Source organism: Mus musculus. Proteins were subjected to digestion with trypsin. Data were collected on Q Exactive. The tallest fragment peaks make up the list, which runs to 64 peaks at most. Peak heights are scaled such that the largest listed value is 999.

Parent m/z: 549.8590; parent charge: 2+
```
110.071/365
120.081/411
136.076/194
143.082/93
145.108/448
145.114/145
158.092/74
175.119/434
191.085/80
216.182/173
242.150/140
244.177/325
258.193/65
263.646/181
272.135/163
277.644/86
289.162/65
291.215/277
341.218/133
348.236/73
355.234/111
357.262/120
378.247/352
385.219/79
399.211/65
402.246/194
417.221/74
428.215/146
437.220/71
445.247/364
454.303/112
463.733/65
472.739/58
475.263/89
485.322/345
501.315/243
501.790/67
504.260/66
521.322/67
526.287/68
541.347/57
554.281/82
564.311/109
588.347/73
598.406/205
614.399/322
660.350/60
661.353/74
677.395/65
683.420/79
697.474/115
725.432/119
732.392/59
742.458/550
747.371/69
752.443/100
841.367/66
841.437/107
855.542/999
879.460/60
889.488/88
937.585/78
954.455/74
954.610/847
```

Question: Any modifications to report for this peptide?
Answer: Yes. Modification entry: an iTRAQ 4-plex tag on the N-terminus.

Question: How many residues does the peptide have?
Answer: Residue count: 8.

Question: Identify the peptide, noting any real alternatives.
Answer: (itraq4)-VIQIVINR, 0.99

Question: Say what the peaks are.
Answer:
- y7, 855.542
- y6, 742.458
- tag ion, 145.108
- y1, 175.119
- b3, 485.322
- b1, 244.177
- y5, 614.399
- y4, 501.315
- b4, 598.406
- y3, 402.246
- a1, 216.182
- y2-NH3, 272.135
- internal IQ, 242.150
- internal QIV, 341.218
- b2, 357.262
- y6-NH3, 725.432
- b5, 697.474
- internal IQIV, 454.303
- internal IQI, 355.234
- y3-NH3, 385.219
- y1-NH3, 158.092
- y2, 289.162
- precursor-NH3++, 541.347